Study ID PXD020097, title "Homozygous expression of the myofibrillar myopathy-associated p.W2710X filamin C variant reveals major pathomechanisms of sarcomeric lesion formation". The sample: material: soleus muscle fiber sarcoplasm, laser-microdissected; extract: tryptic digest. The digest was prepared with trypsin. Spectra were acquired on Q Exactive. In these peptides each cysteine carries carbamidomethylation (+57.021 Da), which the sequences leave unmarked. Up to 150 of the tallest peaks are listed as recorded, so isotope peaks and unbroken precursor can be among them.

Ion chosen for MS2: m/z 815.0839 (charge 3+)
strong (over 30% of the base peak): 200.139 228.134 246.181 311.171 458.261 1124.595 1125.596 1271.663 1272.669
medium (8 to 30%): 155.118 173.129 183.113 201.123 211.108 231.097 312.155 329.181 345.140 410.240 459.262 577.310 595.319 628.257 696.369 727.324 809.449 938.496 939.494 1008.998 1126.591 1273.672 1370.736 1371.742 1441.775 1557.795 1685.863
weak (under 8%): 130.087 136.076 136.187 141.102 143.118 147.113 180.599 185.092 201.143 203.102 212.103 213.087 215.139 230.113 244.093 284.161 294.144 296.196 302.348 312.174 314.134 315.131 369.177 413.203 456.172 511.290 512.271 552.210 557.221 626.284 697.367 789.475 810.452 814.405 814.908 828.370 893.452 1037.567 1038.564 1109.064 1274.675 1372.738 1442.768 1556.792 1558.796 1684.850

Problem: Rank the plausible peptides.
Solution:
* NLTVTETQDAVFSVELTHPDVK (0.99)

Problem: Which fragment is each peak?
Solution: 130.087 y1-NH3, 147.113 y1, 173.129 int TV-CO, 183.113 int TV-H2O, 185.092 int PD-CO, 200.139 a2, 201.123 int TV, 201.143 a2 M+1, 203.102 int TE-CO, 211.108 b2-NH3, 212.103 int TQ-H2O, 213.087 int PD, 215.139 int LT, 228.134 b2, 230.113 int TQ, 231.097 int TE, 244.093 int QD, 246.181 y2, 311.171 b3-H2O, 312.155 b3-NH3, 312.174 b3-H2O M+1, 315.131 int QDA, 329.181 b3, 345.140 int TQD, 410.240 b4-H2O, 458.261 y4, 459.262 y4 M+1, 511.290 b5-H2O, 512.271 b5-NH3, 577.310 y5-H2O, 595.319 y5, 696.369 y6, 697.367 y6 M+1, 809.449 y7, 810.452 y7 M+1, 893.452 y16++, 938.496 y8, 939.494 y8 M+1, 1037.567 y9, 1038.564 y9 M+1, 1124.595 y10, 1125.596 y10 M+1, 1126.591 y10 M+2, 1271.663 y11, 1272.669 y11 M+1, 1273.672 y11 M+2, 1274.675 y11 M+3, 1370.736 y12, 1371.742 y12 M+1, 1372.738 y12 M+2, 1441.775 y13, 1442.768 y13 M+1, 1556.792 y14, 1557.795 y14 M+1, 1558.796 y14 M+2, 1684.850 y15, 1685.863 y15 M+1

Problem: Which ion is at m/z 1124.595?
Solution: m/z 1124.595: y10, the last 10 residues (SVELTHPDVK), charge 1+.

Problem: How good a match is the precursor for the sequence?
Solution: The mass error is +0.8 ppm, as the calculated m/z is 815.0832.